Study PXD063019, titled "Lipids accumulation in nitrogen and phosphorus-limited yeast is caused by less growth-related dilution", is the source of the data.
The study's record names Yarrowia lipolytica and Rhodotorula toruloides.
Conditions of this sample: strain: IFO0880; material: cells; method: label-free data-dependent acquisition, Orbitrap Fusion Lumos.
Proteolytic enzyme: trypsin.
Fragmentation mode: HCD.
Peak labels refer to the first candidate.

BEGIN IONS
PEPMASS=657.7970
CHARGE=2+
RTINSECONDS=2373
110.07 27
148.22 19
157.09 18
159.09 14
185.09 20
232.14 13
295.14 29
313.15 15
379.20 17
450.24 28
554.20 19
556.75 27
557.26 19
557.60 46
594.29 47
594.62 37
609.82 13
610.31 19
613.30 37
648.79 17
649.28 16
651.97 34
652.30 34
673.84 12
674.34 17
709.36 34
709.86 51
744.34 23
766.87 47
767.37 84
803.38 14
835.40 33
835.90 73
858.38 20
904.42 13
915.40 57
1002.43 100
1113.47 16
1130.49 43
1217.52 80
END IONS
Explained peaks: 232.14 y2 +GR | 379.20 y3 +F | 450.24 y4 +A | 613.30 y5 +Y | 744.34 y6 +M | 858.38 y7 +N | 915.40 y8 +G | 1002.43 y9 +S | 1130.49 y10 +Q | 1217.52 y11 +S | 185.09 b2 +PS | 313.15 b3 +Q | 1113.47 y10-NH3 | 556.75 y10-H2O^2 | 295.14 b3-H2O | 157.09 a2 | 649.28 p-NH3^2
First choice: PSQSGNMYAFGR
Conf.: confident
Alternatives: none in contention
Calculated mass: 1313.5823 Da
Explained intensity: 44%
Backbone bonds with an ion: 10 of 11
Order taken from the database: G11-R12